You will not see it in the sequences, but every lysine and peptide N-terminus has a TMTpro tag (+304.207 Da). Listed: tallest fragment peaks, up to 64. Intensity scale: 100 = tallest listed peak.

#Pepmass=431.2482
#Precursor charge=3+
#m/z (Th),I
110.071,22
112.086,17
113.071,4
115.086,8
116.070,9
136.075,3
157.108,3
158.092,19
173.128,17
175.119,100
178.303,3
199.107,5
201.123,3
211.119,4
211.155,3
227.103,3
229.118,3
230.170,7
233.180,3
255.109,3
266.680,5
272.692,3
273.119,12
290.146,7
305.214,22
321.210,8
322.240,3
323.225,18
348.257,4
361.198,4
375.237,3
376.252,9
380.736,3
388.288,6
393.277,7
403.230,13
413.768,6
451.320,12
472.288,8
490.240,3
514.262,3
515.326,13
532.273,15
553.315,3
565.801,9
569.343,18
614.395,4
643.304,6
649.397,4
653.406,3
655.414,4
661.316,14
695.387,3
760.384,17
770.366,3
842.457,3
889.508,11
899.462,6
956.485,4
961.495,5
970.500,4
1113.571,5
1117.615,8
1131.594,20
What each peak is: 175.119 -> y1 +R; 290.146 -> y2 +D; 403.230 -> y3 +L; 532.273 -> y4 +E; 661.316 -> y5 +E; 760.384 -> y6 +V; 376.252 -> b1 +A; 266.680 -> b2^2 +R; 380.736 -> b4^2 +VE; 889.508 -> b5 +E; 1117.615 -> b7 +LD; 157.108 -> y1-H2O; 158.092 -> y1-NH3; 273.119 -> y2-NH3; 514.262 -> y4-H2O; 643.304 -> y5-H2O; 899.462 -> y7-NH3; 515.326 -> b2-NH3; 614.395 -> b3-NH3; 348.257 -> a1; 201.123 -> int(VE-CO); 229.118 -> int(VE); 112.086 -> imm R-NH3; 305.214 -> tag ion
Rank 1: ARVEELDR (high, 99%)
Mods: only the fixed ones
Chemical formula: C48[13C]7H95N15[15N]2O18
Bonds covered: 7 of 7
Source protein: Structural maintenance of chromosomes protein 3 (Smc3, Q9CW03)
Position in protein: 446-453
Taxon: Mus musculus

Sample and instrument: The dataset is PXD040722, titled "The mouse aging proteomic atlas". The sample material stems from Mus musculus. Conditions of this sample: strain: C57BL/6J; genotype: wild type; mixed in run: ages 6, 15, 24 and 30 months. The protease here was trypsin. Source instrument: Orbitrap Fusion Lumos.